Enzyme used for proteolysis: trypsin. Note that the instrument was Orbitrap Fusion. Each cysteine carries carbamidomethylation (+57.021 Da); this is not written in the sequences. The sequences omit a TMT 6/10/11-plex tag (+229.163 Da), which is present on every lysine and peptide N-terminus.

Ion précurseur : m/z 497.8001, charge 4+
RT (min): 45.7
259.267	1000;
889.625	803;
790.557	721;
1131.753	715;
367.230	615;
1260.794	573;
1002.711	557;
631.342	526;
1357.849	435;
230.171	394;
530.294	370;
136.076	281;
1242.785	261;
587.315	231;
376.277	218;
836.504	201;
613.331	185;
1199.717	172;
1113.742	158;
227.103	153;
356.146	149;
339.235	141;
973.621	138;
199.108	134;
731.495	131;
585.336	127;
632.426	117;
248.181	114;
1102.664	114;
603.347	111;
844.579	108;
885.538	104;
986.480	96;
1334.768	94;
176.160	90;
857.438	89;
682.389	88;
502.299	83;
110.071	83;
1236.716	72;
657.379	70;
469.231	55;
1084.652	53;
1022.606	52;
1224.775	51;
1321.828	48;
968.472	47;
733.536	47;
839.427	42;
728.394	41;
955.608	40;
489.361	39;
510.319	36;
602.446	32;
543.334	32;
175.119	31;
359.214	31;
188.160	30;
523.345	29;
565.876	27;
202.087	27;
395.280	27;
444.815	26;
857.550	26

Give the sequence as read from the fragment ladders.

With a charge of 4+, the precursor at m/z 497.8001 amounts to 1987.171 Da as a neutral molecule.

With water plus a proton (19.018) as the starting point, the y ladder from the C-terminus reads:
y1 376.277: +357.259 = K(+229.16)
y2 733.536: +357.259 = K(+229.16)
y3 790.557: +57.021 = G
y4 889.625: +99.068 = V
y5 1002.711: +113.086 = L/I
y6 1131.753: +129.042 = E
y7 1260.794: +129.041 = E
y8 1357.849: +97.055 = P
Spacing between the final y ion and MH+: 630.33 = a gap that this step does not resolve

The b ions, taken from the N-terminus, build up from a proton (1.007):
b1 367.230: +366.223 = H with the terminal +229.16
b2 530.294: +163.064 = Y
b3 631.342: +101.048 = T
b4 728.394: +97.052 = P
b5 857.438: +129.044 = E
b6 986.480: +129.042 = E

HYTPEELVGKK, calculated mass 1987.171 Da, is the peptide that was matched. Caveat: nothing in these steps tells L from I.

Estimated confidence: 99%
Assignments: 110.071 [immonium H], 136.076 [immonium Y], 199.108 [int. TP], 227.103 [int. PE], 230.171 [intact tag], 339.235 [a1], 356.146 [int. PEE], 367.230 [b1], 376.277 [y1], 469.231 [int. PEEL], 502.299 [a2], 530.294 [b2], 603.347 [a3], 613.331 [b3-H2O], 631.342 [b3], 728.394 [b4], 733.536 [y2], 790.557 [y3], 839.427 [b5-H2O], 857.438 [b5], 889.625 [y4], 968.472 [b6-H2O], 986.480 [b6], 1002.711 [y5], 1113.742 [y6-H2O], 1131.753 [y6], 1242.785 [y7-H2O], 1260.794 [y7], 1357.849 [y8]